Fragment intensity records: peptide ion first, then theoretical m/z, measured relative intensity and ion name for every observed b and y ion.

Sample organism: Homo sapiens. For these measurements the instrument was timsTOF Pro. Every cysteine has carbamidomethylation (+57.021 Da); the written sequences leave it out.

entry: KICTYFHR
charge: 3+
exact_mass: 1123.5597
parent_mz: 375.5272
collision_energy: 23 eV
peakList:
- mz: 459.246
  intensity: 100
  assignment: "y3"
- mz: 622.310
  intensity: 90
  assignment: "y4"
- mz: 723.357
  intensity: 90
  assignment: "y5"
- mz: 666.328
  intensity: 74
  assignment: "b5"
- mz: 312.178
  intensity: 73
  assignment: "y2"
- mz: 362.182
  intensity: 68
  assignment: "y5++"
- mz: 503.265
  intensity: 66
  assignment: "b4"
- mz: 883.388
  intensity: 60
  assignment: "y6"

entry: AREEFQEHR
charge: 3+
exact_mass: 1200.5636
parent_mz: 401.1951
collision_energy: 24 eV
peakList:
- mz: 228.146
  intensity: 100
  assignment: "b2"
- mz: 486.231
  intensity: 89
  assignment: "b4"
- mz: 423.199
  intensity: 77
  assignment: "y6++"
- mz: 633.299
  intensity: 71
  assignment: "b5"
- mz: 441.220
  intensity: 68
  assignment: "y3"
- mz: 175.119
  intensity: 42
  assignment: "y1"
- mz: 761.358
  intensity: 39
  assignment: "b6"
- mz: 569.279
  intensity: 33
  assignment: "y4"
- mz: 716.347
  intensity: 28
  assignment: "y5"
- mz: 357.188
  intensity: 19
  assignment: "b3"
- mz: 312.178
  intensity: 13
  assignment: "y2"

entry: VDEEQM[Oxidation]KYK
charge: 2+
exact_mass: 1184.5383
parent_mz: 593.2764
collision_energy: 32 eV
peakList:
- mz: 344.145
  intensity: 100
  assignment: "b3"
- mz: 310.176
  intensity: 62
  assignment: "y2"
- mz: 438.271
  intensity: 62
  assignment: "y3"
- mz: 215.103
  intensity: 54
  assignment: "b2"
- mz: 473.188
  intensity: 47
  assignment: "b4"
- mz: 585.307
  intensity: 47
  assignment: "y4"
- mz: 713.365
  intensity: 46
  assignment: "y5"
- mz: 971.450
  intensity: 43
  assignment: "y7"
- mz: 601.246
  intensity: 35
  assignment: "b5"
- mz: 748.282
  intensity: 34
  assignment: "b6"
- mz: 1039.440
  intensity: 26
  assignment: "b8"
- mz: 842.408
  intensity: 19
  assignment: "y6"
- mz: 876.377
  intensity: 9
  assignment: "b7"
- mz: 1086.477
  intensity: 9
  assignment: "y8"

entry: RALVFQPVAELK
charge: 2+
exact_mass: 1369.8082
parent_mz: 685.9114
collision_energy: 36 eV
peakList:
- mz: 715.425
  intensity: 100
  assignment: "b6"
- mz: 260.197
  intensity: 48
  assignment: "y2"
- mz: 440.298
  intensity: 47
  assignment: "b4"
- mz: 1111.626
  intensity: 40
  assignment: "b10"
- mz: 656.398
  intensity: 39
  assignment: "y6"
- mz: 389.239
  intensity: 38
  assignment: "y3"
- mz: 460.277
  intensity: 36
  assignment: "y4"
- mz: 587.366
  intensity: 34
  assignment: "b5"
- mz: 812.478
  intensity: 34
  assignment: "b7"
- mz: 911.546
  intensity: 33
  assignment: "b8"
- mz: 931.525
  intensity: 30
  assignment: "y8"
- mz: 1214.714
  intensity: 24
  assignment: "y11"
- mz: 1224.710
  intensity: 14
  assignment: "b11"
- mz: 1030.593
  intensity: 12
  assignment: "y9"
- mz: 559.345
  intensity: 11
  assignment: "y5"
- mz: 982.583
  intensity: 6
  assignment: "b9"

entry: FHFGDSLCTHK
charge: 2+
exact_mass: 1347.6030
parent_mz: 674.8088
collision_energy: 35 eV
peakList:
- mz: 285.135
  intensity: 100
  assignment: "b2"
- mz: 1064.483
  intensity: 69
  assignment: "y9"
- mz: 284.172
  intensity: 47
  assignment: "y2"
- mz: 385.219
  intensity: 46
  assignment: "y3"
- mz: 545.250
  intensity: 45
  assignment: "y4"
- mz: 432.203
  intensity: 42
  assignment: "b3"
- mz: 860.393
  intensity: 41
  assignment: "y7"
- mz: 691.283
  intensity: 35
  assignment: "b6"
- mz: 604.251
  intensity: 28
  assignment: "b5"
- mz: 1201.542
  intensity: 27
  assignment: "y10"
- mz: 489.224
  intensity: 25
  assignment: "b4"
- mz: 1202.505
  intensity: 25
  assignment: "b10"
- mz: 658.334
  intensity: 24
  assignment: "y5"
- mz: 917.415
  intensity: 23
  assignment: "y8"
- mz: 964.398
  intensity: 22
  assignment: "b8"
- mz: 1065.446
  intensity: 17
  assignment: "b9"
- mz: 745.366
  intensity: 15
  assignment: "y6"
- mz: 804.367
  intensity: 13
  assignment: "b7"

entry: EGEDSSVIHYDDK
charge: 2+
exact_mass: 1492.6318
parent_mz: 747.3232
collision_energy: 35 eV
peakList:
- mz: 677.289
  intensity: 100
  assignment: "y5"
- mz: 790.373
  intensity: 58
  assignment: "y6"
- mz: 889.441
  intensity: 53
  assignment: "y7"
- mz: 540.230
  intensity: 46
  assignment: "y4"
- mz: 262.140
  intensity: 36
  assignment: "y2"
- mz: 377.167
  intensity: 35
  assignment: "y3"
- mz: 1117.480
  intensity: 33
  assignment: "b10"
- mz: 704.273
  intensity: 22
  assignment: "b7"
- mz: 1063.505
  intensity: 18
  assignment: "y9"
- mz: 1307.575
  intensity: 18
  assignment: "y11"
- mz: 316.114
  intensity: 17
  assignment: "b3"
- mz: 1347.534
  intensity: 15
  assignment: "b12"
- mz: 976.473
  intensity: 15
  assignment: "y8"
- mz: 1232.507
  intensity: 14
  assignment: "b11"
- mz: 605.205
  intensity: 12
  assignment: "b6"
- mz: 954.416
  intensity: 12
  assignment: "b9"
- mz: 431.141
  intensity: 11
  assignment: "b4"
- mz: 817.357
  intensity: 10
  assignment: "b8"
- mz: 518.173
  intensity: 9
  assignment: "b5"
- mz: 1178.532
  intensity: 9
  assignment: "y10"